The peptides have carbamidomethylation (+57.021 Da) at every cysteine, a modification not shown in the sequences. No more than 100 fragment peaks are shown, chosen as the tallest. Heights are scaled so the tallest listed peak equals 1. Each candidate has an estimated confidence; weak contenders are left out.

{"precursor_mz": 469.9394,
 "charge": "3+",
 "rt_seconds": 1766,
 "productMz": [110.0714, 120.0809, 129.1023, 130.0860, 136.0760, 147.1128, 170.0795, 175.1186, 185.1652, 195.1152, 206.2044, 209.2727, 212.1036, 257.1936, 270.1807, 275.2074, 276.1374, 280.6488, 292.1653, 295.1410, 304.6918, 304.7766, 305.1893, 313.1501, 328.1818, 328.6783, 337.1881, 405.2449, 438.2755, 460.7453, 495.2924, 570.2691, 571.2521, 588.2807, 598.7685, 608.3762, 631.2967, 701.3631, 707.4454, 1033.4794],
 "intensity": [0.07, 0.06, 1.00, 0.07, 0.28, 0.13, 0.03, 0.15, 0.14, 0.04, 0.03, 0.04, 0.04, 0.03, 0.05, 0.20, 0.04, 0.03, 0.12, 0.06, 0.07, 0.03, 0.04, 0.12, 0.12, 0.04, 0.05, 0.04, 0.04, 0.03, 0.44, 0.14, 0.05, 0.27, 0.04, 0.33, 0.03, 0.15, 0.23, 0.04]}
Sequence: M[Oxidation]KPNTLVIGYKK, very high
Formula: C64H110N16O17S
Calculated monoisotopic mass: 1406.7956 Da
Precursor mass error: +0.6 ppm
Share of listed intensity explained: 78%
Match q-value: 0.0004
Organism: Homo sapiens
Neutral mass: 1406.796 Da
Order not fixed by the main ion series: M1-K2, P3-T5
Assigned peaks: 147.1128: y1; 275.2074: y2; 438.2755: y3; 495.2924: y4; 608.3762: y5; 304.6918: y5²⁺; 707.4454: y6; 276.1374: b2; 588.2807: b5; 701.3631: b6; 129.1023: y1-H2O; 130.0860: y1-NH3; 570.2691: b5-H2O; 571.2521: b5-NH3; 212.1036: int(PN); 270.1807: int(VIG); 292.1653: int(YK); 295.1410: int(PNT-H2O); 313.1501: int(PNT); 136.0760: imm. Y

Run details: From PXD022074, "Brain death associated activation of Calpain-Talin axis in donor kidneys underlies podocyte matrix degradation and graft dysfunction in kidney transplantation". Species of origin: Homo sapiens. Conditions of this sample: run type: fraction series; material: kidney cortex biopsy, pooled; fraction: gel slice 06. For digestion, trypsin was used. Run on Q Exactive HF.